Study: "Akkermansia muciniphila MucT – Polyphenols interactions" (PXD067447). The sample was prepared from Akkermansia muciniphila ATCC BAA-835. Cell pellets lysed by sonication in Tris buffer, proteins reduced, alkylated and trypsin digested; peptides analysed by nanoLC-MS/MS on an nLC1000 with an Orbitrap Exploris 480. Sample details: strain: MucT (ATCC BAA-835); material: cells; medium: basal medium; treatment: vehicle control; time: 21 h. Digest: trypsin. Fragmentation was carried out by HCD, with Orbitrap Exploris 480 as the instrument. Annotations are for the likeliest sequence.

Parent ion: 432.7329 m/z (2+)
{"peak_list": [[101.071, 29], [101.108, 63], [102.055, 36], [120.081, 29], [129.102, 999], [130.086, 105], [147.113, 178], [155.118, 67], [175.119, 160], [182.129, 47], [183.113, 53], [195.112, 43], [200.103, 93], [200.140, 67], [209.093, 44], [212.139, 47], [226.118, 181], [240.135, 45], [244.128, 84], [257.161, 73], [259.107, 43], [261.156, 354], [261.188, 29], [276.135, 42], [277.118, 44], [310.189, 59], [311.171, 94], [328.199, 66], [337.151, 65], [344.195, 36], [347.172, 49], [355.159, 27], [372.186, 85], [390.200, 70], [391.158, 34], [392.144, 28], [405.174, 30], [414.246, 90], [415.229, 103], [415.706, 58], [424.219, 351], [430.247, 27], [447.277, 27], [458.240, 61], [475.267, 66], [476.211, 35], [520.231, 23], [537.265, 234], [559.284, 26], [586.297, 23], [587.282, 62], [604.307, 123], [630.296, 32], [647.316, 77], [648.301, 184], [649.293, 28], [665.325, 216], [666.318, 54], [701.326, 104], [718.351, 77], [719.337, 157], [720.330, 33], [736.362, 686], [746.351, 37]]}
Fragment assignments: 147.113 [y1 +K], 261.156 [y2 +N], 390.200 [y3 +E], 537.265 [y4 +F], 665.325 [y5 +Q], 736.362 [y6 +A], 200.140 [b2 +KA], 328.199 [b3 +Q], 475.267 [b4 +F], 604.307 [b5 +E], 718.351 [b6 +N], 129.102 [y1-H2O], 130.086 [y1-NH3], 244.128 [y2-NH3], 372.186 [y3-H2O], 647.316 [y5-H2O], 648.301 [y5-NH3], 719.337 [y6-NH3], 182.129 [b2-H2O], 183.113 [b2-NH3], 310.189 [b3-H2O], 311.171 [b3-NH3], 458.240 [b4-NH3], 586.297 [b5-H2O], 587.282 [b5-NH3], 701.326 [b6-NH3], 101.108 [a1], 424.219 [prec-NH3^2+], 200.103 [int. AQ], 259.107 [int. FE-H2O], 276.135 [int. QF], 277.118 [int. FE], 347.172 [int. AQF], 391.158 [int. FEN], 405.174 [int. QFE], 476.211 [int. AQFE], 101.071 [Q immonium], 102.055 [E immonium], 120.081 [F immonium]
Proposed sequence: KAQFENK
Match confidence: 0.99
Close rivals: none
Calculated mass: 863.4501 Da
Matched intensity: 79%
Bonds covered: 6 of 6
Protein match: Phosphoribosylaminoimidazole-succinocarboxamide synthase (purC, B2UP00)
Protein positions: 37-43
Taxon: Akkermansia muciniphila
Neutral mass: 863.451 Da